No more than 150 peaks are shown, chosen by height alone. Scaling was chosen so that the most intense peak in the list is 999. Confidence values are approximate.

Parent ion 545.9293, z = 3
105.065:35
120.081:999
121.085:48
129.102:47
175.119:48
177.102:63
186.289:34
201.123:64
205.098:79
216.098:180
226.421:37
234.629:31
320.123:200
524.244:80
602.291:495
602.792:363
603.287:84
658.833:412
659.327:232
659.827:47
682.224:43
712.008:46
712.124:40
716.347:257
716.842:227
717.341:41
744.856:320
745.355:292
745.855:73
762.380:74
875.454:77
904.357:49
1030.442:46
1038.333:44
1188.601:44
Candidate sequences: {"FGDIGVENTEENRR": "fairly confident, 90%"}
Molecular formula: C67H106N22O26; Observed mass: 1634.766 Da; Stretches of unproven order: G5-V6, E7-R13
Ion assignments:
120.081 immonium F
121.085 immonium F+i
175.119 y1
177.102 a2
205.098 b2
216.098 internal NT
320.123 b3
524.244 y8²⁺
602.291 y10²⁺
602.792 y10²⁺+i
658.833 y11²⁺
716.347 y12²⁺
744.856 y13²⁺
745.355 y13²⁺+i
745.855 y13²⁺+2i

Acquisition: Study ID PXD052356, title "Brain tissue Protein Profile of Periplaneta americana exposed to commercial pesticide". Origin (species): Periplaneta americana. The sample: material: brain tissue; treatment: commercial pesticide (Laxman Rekha). Enzymatic digestion was performed using trypsin. Fragmentation: HCD; instrument: Q Exactive.